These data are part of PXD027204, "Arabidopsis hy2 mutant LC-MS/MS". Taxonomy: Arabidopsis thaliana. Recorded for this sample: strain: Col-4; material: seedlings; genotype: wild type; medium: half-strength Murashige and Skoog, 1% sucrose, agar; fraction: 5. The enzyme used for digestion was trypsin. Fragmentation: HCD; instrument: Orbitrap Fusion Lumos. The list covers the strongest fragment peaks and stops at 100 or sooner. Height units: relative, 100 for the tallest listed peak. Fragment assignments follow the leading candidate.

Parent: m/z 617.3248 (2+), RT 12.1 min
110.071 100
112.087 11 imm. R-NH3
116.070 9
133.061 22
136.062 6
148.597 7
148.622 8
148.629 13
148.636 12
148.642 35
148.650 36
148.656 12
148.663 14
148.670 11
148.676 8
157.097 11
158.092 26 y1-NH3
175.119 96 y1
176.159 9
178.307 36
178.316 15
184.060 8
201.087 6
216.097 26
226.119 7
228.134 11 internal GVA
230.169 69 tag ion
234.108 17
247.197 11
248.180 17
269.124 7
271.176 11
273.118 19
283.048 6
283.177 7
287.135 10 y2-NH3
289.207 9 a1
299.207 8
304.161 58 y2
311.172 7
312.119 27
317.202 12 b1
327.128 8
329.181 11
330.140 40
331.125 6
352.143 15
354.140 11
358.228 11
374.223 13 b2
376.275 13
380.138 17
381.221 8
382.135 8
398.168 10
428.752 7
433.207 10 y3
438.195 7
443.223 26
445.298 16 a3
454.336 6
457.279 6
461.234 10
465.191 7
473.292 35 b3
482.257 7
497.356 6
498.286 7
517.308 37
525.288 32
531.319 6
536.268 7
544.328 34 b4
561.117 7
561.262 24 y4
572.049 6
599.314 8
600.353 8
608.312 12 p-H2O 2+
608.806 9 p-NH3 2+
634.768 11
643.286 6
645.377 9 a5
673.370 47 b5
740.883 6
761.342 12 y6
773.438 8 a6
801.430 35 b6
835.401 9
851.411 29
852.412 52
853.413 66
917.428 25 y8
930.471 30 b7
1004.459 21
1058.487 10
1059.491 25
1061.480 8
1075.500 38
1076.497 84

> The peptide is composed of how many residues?
Length: 9 residues.

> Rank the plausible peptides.
1) (+229.16)-SGVAEQEER (90%)

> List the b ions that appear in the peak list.
b1, b2, b3, b4, b5, b6 and b7.